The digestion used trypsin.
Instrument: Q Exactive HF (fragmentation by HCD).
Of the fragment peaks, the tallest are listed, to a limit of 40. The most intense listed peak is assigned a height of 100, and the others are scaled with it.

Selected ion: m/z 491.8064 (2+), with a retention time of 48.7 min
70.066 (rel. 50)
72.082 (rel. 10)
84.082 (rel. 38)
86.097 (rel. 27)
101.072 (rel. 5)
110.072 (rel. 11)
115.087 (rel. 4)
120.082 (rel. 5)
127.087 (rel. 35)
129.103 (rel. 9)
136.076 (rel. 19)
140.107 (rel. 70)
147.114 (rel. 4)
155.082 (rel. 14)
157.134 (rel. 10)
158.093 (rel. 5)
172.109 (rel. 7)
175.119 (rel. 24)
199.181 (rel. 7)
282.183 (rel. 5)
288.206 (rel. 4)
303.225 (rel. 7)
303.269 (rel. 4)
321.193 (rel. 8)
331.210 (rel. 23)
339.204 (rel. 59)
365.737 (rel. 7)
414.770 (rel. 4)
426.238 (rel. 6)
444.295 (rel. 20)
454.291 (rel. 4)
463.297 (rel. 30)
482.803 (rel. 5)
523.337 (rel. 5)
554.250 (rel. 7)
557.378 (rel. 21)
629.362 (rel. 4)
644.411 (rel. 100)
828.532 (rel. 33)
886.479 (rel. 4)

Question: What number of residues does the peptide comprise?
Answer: It has 9 residues.

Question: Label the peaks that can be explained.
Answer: 175.119 [y1], 331.210 [y3], 444.295 [y4], 557.378 [y5], 644.411 [y6], 828.532 [y7], 414.770 [y7^2], 463.297 [y8^2], 155.082 [b2], 339.204 [b3], 426.238 [b4], 158.093 [y1-NH3], 454.291 [y8-H2O^2], 321.193 [b3-H2O], 127.087 [a2], 482.803 [prec-H2O^2], 282.183 [int PK(+56.03)], 70.066 [imm. P], 72.082 [imm. V], 86.097 [imm. L/I]

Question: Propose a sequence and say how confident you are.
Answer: GPK(+56.03)SLIGVR
Confidence: fairly high, 90%

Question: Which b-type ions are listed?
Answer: b2, b3 and b4.